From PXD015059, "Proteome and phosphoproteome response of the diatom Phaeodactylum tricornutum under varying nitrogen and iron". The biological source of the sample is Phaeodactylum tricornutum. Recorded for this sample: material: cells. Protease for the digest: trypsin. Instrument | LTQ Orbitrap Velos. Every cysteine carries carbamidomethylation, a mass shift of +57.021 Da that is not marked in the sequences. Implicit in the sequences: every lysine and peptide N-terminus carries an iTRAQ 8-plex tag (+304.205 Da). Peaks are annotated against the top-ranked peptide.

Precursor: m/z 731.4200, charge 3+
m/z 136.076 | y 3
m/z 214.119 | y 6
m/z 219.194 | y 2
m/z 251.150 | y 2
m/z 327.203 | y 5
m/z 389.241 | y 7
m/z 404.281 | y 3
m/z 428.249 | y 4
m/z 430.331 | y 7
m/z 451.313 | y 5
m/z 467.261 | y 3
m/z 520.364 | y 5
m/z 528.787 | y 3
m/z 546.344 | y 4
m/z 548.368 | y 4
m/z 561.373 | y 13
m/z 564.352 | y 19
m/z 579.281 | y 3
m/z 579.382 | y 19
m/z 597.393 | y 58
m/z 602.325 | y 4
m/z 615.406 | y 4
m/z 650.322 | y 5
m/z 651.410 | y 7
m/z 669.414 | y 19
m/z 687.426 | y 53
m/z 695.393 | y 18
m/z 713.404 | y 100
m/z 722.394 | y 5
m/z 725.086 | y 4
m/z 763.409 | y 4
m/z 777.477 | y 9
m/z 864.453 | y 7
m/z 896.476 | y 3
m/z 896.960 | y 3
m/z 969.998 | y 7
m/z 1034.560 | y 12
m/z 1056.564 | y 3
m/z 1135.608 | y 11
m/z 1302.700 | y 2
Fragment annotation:
- y(1) +K, 451.31
- y(5), 777.48
- y(5)²⁺, 389.24
- b(6), 1056.56
- b(8) +FV, 1302.70
- imm(Y), 136.08
What it could be:
1) LAFQEYFVIPTGAK [good, 90%]
Formula: C91[13C]14H162N22[15N]2O26 | Share of listed intensity explained: 6% | Backbone bonds with an ion: 4 of 13 | Protein's organism: Phaeodactylum tricornutum | Neutral mass: 2191.238 Da | Order not fixed by the main ion series: L1-Y6, F7-V8, P10-A13